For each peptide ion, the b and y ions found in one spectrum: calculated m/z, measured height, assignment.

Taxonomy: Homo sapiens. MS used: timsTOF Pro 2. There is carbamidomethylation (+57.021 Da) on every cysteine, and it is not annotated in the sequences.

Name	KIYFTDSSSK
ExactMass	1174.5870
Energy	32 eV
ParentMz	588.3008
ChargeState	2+
mz:234.145, intensity:33, assignment:y2
mz:242.186, intensity:11, assignment:b2
mz:321.177, intensity:24, assignment:y3
mz:405.250, intensity:27, assignment:b3
mz:408.209, intensity:44, assignment:y4
mz:523.236, intensity:40, assignment:y5
mz:552.318, intensity:10, assignment:b4
mz:624.284, intensity:96, assignment:y6
mz:653.366, intensity:23, assignment:b5
mz:768.393, intensity:26, assignment:b6
mz:771.352, intensity:55, assignment:y7
mz:934.415, intensity:100, assignment:y8
mz:942.457, intensity:19, assignment:b8
mz:1029.489, intensity:6, assignment:b9
mz:1047.499, intensity:55, assignment:y9
END

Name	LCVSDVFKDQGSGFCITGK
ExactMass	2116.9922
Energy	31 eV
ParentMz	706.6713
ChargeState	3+
mz:274.122, intensity:48, assignment:b2
mz:373.190, intensity:10, assignment:b3
mz:391.697, intensity:66, assignment:y7^2
mz:575.249, intensity:23, assignment:b5
mz:578.297, intensity:26, assignment:y5
mz:649.314, intensity:45, assignment:y12^2
mz:674.318, intensity:10, assignment:b6
mz:722.848, intensity:64, assignment:y13^2
mz:772.382, intensity:27, assignment:y14^2
mz:782.387, intensity:23, assignment:y7
mz:829.896, intensity:100, assignment:y15^2
mz:873.412, intensity:39, assignment:y16^2
mz:922.946, intensity:38, assignment:y17^2
mz:926.440, intensity:35, assignment:y9
mz:1002.961, intensity:11, assignment:y18^2
mz:1054.499, intensity:10, assignment:y10
mz:1169.526, intensity:57, assignment:y11
mz:1297.620, intensity:44, assignment:y12
END

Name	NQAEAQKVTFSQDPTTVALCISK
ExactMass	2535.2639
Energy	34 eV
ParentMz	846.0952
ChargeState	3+
mz:243.109, intensity:18, assignment:b2
mz:314.146, intensity:42, assignment:b3
mz:443.188, intensity:74, assignment:b4
mz:514.226, intensity:40, assignment:b5
mz:545.302, intensity:100, assignment:y10^2
mz:602.801, intensity:53, assignment:b11^2
mz:602.816, intensity:36, assignment:y11^2
mz:620.344, intensity:39, assignment:y5
mz:790.449, intensity:8, assignment:y7
mz:970.495, intensity:8, assignment:b9
mz:992.544, intensity:69, assignment:y9
mz:1089.597, intensity:39, assignment:y10
mz:1112.070, intensity:33, assignment:y20^2
mz:1117.564, intensity:21, assignment:b10
mz:1204.596, intensity:18, assignment:b11
mz:1204.624, intensity:28, assignment:y11
END

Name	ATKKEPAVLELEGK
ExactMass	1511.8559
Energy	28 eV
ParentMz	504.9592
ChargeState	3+
mz:204.134, intensity:82, assignment:y2
mz:328.192, intensity:33, assignment:b6^2
mz:333.177, intensity:22, assignment:y3
mz:344.697, intensity:40, assignment:y6^2
mz:363.711, intensity:77, assignment:b7^2
mz:394.232, intensity:68, assignment:y7^2
mz:413.245, intensity:19, assignment:b8^2
mz:429.282, intensity:75, assignment:b4
mz:446.261, intensity:74, assignment:y4
mz:469.787, intensity:63, assignment:b9^2
mz:478.277, intensity:51, assignment:y9^2
mz:558.325, intensity:44, assignment:b5
mz:575.304, intensity:46, assignment:y5
mz:606.845, intensity:25, assignment:y11^2
mz:655.372, intensity:42, assignment:b12^2
mz:655.377, intensity:13, assignment:b6
mz:670.893, intensity:51, assignment:y12^2
mz:688.388, intensity:100, assignment:y6
mz:726.414, intensity:94, assignment:b7
mz:787.456, intensity:38, assignment:y7
mz:825.483, intensity:57, assignment:b8
mz:858.493, intensity:45, assignment:y8
mz:938.567, intensity:11, assignment:b9
mz:955.546, intensity:60, assignment:y9
END